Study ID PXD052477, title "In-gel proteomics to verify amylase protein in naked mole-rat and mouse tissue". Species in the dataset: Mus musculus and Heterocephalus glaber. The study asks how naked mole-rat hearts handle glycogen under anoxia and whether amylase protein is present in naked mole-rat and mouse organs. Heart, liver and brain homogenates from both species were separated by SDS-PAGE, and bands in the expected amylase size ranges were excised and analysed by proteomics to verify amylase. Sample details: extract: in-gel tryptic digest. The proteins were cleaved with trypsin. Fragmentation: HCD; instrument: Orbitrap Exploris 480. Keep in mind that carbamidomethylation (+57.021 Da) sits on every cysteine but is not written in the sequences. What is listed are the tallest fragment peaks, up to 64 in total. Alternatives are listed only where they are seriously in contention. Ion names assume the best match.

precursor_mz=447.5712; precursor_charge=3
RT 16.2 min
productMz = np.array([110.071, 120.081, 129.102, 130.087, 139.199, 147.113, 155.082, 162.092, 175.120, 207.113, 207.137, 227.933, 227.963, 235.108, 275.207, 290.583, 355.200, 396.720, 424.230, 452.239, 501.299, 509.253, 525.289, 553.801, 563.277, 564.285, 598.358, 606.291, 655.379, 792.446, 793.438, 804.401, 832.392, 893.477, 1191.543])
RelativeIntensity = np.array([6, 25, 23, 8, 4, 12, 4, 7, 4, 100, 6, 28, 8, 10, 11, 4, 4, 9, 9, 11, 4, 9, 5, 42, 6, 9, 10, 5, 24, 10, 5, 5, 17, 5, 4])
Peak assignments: 147.113 = y1 +K, 275.207 = y2 +K, 501.299 = y4 +PE, 598.358 = y5 +P, 655.379 = y6 +G, 792.446 = y7 +H, 396.720 = y7²⁺, 893.477 = y8 +T, 525.289 = y10²⁺ +GV, 553.801 = y11²⁺ +G, 235.108 = b2 +SF, 129.102 = y1-H2O, 130.087 = y1-NH3, 207.113 = a2, 155.082 = GP internal, 355.200 = PEK internal, 110.071 = imm H, 120.081 = imm F
Rank 1: SFGGVTHGPPEKK
Est. probability: 99%
Modified residues: none | Precursor mass error: +2.5 ppm | Explained intensity: 69% | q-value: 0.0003 | Neutral mass: 1339.692 Da